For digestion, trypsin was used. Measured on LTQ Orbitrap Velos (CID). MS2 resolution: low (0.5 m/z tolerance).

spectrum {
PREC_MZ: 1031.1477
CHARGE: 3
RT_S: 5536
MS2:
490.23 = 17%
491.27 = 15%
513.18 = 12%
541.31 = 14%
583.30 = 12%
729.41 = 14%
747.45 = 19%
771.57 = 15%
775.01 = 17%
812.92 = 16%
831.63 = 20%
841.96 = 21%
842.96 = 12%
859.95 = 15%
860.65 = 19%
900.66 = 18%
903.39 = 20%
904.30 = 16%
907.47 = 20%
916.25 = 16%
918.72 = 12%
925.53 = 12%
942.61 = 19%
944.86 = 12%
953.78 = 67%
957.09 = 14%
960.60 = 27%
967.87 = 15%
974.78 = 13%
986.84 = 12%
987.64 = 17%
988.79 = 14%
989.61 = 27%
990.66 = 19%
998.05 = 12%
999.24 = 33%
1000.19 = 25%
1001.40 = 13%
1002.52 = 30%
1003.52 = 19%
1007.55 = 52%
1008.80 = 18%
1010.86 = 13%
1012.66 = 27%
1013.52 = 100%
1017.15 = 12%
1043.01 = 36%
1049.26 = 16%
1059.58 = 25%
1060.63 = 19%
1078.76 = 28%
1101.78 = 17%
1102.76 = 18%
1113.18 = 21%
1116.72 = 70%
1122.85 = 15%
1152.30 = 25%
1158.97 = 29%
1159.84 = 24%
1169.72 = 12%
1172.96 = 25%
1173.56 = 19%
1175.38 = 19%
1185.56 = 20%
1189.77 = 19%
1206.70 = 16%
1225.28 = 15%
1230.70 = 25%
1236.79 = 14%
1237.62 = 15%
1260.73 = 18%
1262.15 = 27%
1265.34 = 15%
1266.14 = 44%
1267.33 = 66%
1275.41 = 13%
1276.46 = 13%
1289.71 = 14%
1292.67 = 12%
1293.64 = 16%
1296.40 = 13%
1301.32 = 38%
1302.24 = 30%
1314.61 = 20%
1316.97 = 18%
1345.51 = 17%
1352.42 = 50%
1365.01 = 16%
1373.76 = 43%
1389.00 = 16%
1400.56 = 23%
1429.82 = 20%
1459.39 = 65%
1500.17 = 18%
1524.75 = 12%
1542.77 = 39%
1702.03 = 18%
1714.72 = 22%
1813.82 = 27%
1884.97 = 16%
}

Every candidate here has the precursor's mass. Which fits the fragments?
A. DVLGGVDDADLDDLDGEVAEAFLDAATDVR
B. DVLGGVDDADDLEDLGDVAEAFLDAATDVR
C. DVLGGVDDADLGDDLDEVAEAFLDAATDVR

DVLGGVDDADDLEDLGDVAEAFLDAATDVR, candidate B. Number of matched b and y ions: 15 for A, 21 for B and 14 for C.

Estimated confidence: confident, 99%
Ion assignments: 490.23 is y4, 541.31 is b6, 729.41 is y7-H2O, 747.45 is y7, 860.65 is y8, 907.47 is b18^2, 953.78 is y18^2, 989.61 is y9-H2O, 990.66 is y9-H2O isotope, 1007.55 is y9, 1010.86 is y19^2, 1043.01 is b21^2, 1078.76 is y10, 1116.72 is b22^2, 1185.56 is b12, 1230.70 is b24^2, 1260.73 is y12-H2O, 1266.14 is b25^2, 1267.33 is y24-H2O^2, 1276.46 is y24^2, 1301.32 is b26^2, 1314.61 is b13, 1352.42 is b27^2, 1373.76 is y27-H2O^2, 1429.82 is b14, 1459.39 is b29^2, 1542.77 is b15, 1714.72 is b17, 1813.82 is b18, 1884.97 is b19